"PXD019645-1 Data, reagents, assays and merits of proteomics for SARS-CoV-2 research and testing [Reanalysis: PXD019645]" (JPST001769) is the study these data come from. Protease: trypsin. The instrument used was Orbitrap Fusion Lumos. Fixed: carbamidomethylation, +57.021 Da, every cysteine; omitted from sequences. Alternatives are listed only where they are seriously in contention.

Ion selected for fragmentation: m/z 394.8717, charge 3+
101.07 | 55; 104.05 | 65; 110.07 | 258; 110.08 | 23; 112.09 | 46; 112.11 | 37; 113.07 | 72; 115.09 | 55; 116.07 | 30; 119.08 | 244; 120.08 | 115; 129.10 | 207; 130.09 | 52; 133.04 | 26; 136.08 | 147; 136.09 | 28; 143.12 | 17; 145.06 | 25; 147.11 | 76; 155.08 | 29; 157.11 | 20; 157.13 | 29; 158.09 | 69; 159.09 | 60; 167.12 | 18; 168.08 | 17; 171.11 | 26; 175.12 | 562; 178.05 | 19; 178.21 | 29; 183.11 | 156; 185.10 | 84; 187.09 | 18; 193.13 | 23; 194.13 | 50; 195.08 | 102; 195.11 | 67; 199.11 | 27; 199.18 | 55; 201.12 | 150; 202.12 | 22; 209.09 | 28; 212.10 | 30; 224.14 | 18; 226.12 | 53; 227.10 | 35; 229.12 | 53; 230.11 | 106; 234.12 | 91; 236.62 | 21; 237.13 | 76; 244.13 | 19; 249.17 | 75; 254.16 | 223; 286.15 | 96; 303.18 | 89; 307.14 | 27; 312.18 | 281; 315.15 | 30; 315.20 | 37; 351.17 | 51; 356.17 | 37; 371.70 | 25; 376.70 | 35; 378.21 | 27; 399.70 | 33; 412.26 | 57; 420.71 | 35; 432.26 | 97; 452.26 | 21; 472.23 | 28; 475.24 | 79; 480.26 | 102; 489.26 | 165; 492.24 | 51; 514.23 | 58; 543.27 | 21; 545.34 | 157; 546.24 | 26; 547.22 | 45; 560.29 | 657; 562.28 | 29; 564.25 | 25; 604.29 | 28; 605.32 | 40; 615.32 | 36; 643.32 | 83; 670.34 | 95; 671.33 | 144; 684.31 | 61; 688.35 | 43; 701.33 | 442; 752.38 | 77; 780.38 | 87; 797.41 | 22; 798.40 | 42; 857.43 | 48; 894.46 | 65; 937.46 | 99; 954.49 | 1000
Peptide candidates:
  LDPRPEYHR, probability 99%
Modifications: none; Formula: C52H79N17O15; Calculated monoisotopic mass: 1181.5942 Da; Error: -0.7 ppm; Explained intensity: 42%; Bonds covered: 7 of 8; Measured neutral mass: 1181.593 Da
Identified fragments:
- Imm-H, 110.07
- Imm-R-NH3, 112.09
- Imm-Y, 136.08
- y1-H2O, 157.11
- y1-NH3, 158.09
- y1, 175.12
- a2, 201.12
- a2 13C, 202.12
- b2, 229.12
- y2, 312.18
- y5^2, 351.17
- y6-NH3^2, 420.71
- y3, 475.24
- PRPE internal, 480.26
- y4, 604.29
- PRPEY internal, 643.32
- y5-NH3, 684.31
- y5, 701.33
- PRPEYH internal, 780.38
- y6, 857.43
- y7-NH3, 937.46
- y7, 954.49